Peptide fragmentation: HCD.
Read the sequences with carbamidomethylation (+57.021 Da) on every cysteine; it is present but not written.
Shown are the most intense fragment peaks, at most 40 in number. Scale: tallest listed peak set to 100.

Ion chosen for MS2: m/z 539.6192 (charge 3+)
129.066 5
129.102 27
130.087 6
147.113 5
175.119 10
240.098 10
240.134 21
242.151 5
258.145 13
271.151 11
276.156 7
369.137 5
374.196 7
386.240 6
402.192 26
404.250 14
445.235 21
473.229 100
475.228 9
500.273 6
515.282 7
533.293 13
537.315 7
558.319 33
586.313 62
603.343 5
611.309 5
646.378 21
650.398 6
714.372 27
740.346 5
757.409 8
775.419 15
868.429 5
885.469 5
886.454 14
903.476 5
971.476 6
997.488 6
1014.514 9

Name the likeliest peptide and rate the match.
{"RNMAIQQELEKEK": "99%"}

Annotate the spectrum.
129.102: y1-18, 130.087: y1-17, 147.113: y1, 242.151: IQ internal, 258.145: y2-18, 271.151: b2, 276.156: y2, 374.196: a3, 386.240: y3-18, 402.192: b3, 404.250: y3, 445.235: a4, 473.229: b4, 500.273: ELEK internal, 515.282: y4-18, 533.293: y4, 558.319: a5, 586.313: b5, 646.378: y5, 714.372: b6, 757.409: y6-18, 775.419: y6, 885.469: y7-18, 886.454: y7-17, 903.476: y7, 971.476: b8, 1014.514: y8-17

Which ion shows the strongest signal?
Identity of m/z 473.229: b4 - the first 4 residues (RNMA), charge 1+.

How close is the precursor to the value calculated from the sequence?
Theory gives m/z 539.6190; the error is then +0.4 ppm.